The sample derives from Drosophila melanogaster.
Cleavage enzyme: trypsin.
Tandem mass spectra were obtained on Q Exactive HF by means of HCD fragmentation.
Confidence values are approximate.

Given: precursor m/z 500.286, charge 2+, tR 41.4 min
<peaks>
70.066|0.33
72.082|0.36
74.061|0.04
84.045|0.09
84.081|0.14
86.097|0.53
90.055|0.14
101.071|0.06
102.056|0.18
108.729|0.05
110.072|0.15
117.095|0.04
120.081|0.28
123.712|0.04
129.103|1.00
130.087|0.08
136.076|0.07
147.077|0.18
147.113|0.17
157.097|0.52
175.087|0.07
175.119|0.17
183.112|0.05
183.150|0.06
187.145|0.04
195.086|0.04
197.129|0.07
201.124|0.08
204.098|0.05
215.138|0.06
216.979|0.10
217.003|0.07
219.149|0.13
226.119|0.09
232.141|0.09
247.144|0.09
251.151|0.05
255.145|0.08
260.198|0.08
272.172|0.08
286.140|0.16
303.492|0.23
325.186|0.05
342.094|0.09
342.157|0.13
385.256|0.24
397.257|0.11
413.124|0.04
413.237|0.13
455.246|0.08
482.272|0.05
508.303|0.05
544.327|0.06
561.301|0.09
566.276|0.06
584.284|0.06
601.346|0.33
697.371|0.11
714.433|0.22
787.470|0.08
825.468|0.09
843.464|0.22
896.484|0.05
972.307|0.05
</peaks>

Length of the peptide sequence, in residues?
Number of residues: 9.

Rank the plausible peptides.
#1 GVELGFHIK, 0.99

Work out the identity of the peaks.
y1+ = 147.113; y2+ = 260.198; y3+ = 397.257; y4+ = 544.327; y5+ = 601.346; y6+ = 714.433; y7+ = 843.464; b2+ = 157.097; b3+ = 286.140; y1-NH3+ = 130.087; y7-H2O+ = 825.468; y7-H2O++ = 413.237; a2+ = 129.103; HI internal = 251.151; GFH internal = 342.157; V immonium = 72.082; E-H2O immonium = 84.045; K-NH3 immonium = 84.081; L/I immonium = 86.097; E immonium = 102.056; H immonium = 110.072; F immonium = 120.081

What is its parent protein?
FI11325p (Dmel\CG5567, Q9VVL5), residues 92 to 100 (not unique: other genes encoding it, 1).